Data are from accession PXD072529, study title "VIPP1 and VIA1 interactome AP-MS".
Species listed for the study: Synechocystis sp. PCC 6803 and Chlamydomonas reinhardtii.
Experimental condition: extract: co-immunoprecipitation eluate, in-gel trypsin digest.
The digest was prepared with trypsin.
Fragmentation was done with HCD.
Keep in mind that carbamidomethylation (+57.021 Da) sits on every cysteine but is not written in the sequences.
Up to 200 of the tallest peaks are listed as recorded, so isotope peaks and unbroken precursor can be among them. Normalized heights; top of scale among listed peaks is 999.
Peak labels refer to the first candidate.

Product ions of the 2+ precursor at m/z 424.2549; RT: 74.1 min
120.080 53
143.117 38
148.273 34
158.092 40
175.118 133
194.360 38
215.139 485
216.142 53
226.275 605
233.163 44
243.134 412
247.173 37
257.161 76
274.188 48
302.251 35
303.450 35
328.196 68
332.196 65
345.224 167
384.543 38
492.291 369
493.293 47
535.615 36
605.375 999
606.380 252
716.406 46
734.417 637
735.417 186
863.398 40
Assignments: y1 (175.118) | y2 (274.188) | y3 (345.224) | y4 (492.291) | y5 (605.375) | y6 (734.417) | b2 (243.134) | y1-NH3 (158.092) | y2-NH3 (257.161) | y3-NH3 (328.196) | y6-H2O (716.406) | a2 (215.139) | internal-LFA (332.196) | immonium F (120.080) | a2 iso1 (216.142) | y4 iso1 (493.293) | y5 iso1 (606.380) | y6 iso1 (735.417)
ID: IELFAVR
How sure: 0.99
Modifications: none
Formula: C40H66N10O10
Explained intensity: 81%
Protein: RanBD1 domain-containing protein (CHLRE_09g394450v5, A0A2K3DD98)
Position in protein: 177-183
Organism: Chlamydomonas reinhardtii
Precursor neutral mass: 846.495 Da
Residues the ladder does not order: none